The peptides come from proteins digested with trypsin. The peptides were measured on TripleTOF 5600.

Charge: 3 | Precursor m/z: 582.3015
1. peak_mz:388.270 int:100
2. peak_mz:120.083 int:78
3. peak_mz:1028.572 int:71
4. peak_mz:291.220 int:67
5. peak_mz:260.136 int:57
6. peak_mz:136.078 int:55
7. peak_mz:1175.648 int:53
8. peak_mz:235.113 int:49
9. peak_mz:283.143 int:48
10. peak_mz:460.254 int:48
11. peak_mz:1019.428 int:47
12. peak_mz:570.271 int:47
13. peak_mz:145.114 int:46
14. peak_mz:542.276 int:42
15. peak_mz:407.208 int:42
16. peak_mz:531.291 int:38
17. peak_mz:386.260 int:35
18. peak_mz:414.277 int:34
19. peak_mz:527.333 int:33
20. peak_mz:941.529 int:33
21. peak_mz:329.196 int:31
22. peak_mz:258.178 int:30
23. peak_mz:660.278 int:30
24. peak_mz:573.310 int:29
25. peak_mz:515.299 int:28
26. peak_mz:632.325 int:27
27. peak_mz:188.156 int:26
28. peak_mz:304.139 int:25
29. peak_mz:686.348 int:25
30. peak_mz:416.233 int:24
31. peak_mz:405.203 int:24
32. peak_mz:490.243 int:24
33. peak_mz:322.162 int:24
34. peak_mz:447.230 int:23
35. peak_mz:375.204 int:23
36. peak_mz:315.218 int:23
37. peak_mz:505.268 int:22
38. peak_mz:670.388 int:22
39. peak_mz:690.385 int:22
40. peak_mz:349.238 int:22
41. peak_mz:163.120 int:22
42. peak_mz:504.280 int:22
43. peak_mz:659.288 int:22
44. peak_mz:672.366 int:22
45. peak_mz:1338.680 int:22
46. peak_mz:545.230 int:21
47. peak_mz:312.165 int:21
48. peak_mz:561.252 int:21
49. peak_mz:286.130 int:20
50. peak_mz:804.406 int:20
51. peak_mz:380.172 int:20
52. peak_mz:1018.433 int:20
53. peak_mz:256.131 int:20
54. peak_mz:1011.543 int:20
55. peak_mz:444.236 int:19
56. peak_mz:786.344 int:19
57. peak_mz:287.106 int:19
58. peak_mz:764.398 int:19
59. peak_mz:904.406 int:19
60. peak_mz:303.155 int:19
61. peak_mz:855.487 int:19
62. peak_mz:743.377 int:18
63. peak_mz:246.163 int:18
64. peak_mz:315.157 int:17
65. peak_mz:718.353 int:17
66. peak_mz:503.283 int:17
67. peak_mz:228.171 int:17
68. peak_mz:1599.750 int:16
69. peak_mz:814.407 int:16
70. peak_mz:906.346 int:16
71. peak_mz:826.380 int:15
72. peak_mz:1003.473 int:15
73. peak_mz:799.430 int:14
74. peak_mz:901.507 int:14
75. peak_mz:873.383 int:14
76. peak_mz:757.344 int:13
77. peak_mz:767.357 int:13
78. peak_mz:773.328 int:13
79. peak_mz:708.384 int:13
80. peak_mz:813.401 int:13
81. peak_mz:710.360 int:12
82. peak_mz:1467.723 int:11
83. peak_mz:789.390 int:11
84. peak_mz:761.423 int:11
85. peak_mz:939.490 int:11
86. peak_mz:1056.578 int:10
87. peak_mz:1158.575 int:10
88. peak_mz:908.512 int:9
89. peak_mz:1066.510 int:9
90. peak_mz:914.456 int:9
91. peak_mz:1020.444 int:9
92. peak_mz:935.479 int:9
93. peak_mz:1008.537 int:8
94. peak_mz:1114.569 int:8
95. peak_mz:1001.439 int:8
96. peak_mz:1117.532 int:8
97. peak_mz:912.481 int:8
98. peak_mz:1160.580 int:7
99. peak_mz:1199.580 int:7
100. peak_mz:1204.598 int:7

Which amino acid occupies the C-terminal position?
Lysine, written K.

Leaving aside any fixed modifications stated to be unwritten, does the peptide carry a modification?
Yes, the peptide bears an iTRAQ 4-plex tag on the N-terminus and an iTRAQ 4-plex tag on K11.

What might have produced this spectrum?
[iTRAQ4plex]-DFYFSSFYRPK[iTRAQ4plex]
ID confidence: 0.99

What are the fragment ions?
388.27 (y2); 120.08 (F immonium); 1028.57 (y7); 291.22 (y1); 260.14 (b1); 136.08 (Y immonium); 1175.65 (y8); 570.27 (b3); 542.28 (a3); 407.21 (b2); 527.33 (y3-NH3); 941.53 (y6); 1338.68 (y9); 1011.54 (y7-NH3); 786.34 (b5-H2O); 743.38 (y10(2+)); 873.38 (b6-H2O); 1020.44 (b7-H2O)

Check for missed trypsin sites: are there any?
The peptide contains none.

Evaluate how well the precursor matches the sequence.
The calculated m/z is 582.3028, so the error is -2.2 ppm.